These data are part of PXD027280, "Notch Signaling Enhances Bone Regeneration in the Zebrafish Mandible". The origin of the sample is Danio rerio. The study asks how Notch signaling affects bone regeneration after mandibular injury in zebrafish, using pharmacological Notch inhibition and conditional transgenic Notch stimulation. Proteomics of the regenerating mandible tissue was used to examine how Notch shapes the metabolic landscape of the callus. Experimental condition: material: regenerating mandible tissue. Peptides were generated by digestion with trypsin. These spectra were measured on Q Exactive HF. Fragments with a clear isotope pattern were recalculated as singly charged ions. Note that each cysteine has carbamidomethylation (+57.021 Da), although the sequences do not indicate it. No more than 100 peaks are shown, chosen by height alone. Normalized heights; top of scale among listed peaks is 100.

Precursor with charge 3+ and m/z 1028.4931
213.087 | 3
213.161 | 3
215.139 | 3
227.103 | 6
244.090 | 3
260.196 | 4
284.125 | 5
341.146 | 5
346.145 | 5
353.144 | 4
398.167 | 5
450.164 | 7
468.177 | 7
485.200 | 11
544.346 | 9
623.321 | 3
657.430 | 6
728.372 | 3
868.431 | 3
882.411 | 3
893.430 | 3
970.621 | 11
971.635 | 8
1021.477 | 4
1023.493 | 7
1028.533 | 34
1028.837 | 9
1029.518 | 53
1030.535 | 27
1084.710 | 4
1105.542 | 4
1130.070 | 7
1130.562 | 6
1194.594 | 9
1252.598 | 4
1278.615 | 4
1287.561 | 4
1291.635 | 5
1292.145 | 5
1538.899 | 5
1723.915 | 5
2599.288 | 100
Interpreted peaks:
- y2 +LK, 260.196
- y5 +GNI, 544.346
- y6 +L, 657.430
- y9 +SLI, 970.621
- y20^2, 1130.070
- y24, 2599.288
- b3 +GPE, 284.125
- b4 +N, 398.167
- b5 +S, 485.200
- y24-NH3^2, 1291.635
- b5-NH3, 468.177
- int PD, 213.087
- int PE, 227.103
- int PEN, 341.146
- y20^2 13C, 1130.562
- y24-NH3^2 13C, 1292.145
Suggested sequence: GPENSPDGANCCTSVTSEHLSLILGNILK - 90%
PTMs: only the fixed ones | Calculated monoisotopic mass: 3082.4699 Da | Matched intensity: 47% | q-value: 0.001 | Observed mass: 3082.457 Da | Order not shown by the fragments: G1-E3, P6-A9, N10-L20, S21-I23, G25-I27, L28-K29